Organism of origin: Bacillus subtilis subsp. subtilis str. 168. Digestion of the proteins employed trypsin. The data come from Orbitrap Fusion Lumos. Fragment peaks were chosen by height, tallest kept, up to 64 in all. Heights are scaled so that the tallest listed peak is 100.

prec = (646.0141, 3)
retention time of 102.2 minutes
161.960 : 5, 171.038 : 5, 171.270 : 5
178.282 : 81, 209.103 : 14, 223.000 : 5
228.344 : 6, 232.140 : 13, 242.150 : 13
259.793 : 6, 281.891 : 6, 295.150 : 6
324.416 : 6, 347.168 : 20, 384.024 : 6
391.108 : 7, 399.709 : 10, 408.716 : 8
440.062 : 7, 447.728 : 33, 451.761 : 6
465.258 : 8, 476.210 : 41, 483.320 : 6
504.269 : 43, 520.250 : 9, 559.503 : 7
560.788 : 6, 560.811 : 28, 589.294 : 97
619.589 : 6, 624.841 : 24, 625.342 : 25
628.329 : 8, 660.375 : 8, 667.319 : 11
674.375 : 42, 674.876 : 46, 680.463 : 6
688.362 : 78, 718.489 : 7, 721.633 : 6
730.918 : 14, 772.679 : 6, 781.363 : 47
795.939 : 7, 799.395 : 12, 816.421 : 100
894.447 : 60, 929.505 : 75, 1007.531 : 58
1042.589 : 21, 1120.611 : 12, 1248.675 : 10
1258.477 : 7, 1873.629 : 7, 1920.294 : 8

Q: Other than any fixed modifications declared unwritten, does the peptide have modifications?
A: No modification to report.

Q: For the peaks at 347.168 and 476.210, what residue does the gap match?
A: The separation is 129.042, consistent with glutamate (E) at residue mass 129.043.

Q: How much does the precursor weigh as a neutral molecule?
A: M = (m/z − 1.00728) × 3 = 1935.020 Da.

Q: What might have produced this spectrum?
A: AHPDVFNILLQVLEDGR (prob. 0.99)

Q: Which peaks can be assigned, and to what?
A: 816.421: y7+, 589.294: y5+, 688.362: y6+, 929.505: y8+, 894.447: b8+, 1007.531: b9+, 781.363: b7+, 674.876: b12++ isotope, 504.269: b9++, 674.375: b12++, 476.210: y4+, 447.728: b8++, 560.811: b10++, 625.342: b11++ isotope, 624.841: b11++, 1042.589: y9+, 347.168: y3+, 209.103: b2+, 730.918: b13++, 232.140: y2+, 242.150: internal-LQ, 799.395: y7-NH3+, 1120.611: b10+, 667.319: b6+, 399.709: y7-H2O++, 1248.675: b11+, 520.250: b5+, 465.258: y8++, 408.716: y7++, 295.150: y5++

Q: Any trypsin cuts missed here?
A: No site was missed.

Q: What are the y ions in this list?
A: y2, y3, y4, y5, y6, y7, y8 and y9.

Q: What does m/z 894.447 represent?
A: What appears at m/z 894.447 is b8+, namely the first 8 residues (AHPDVFNI), charge 1+.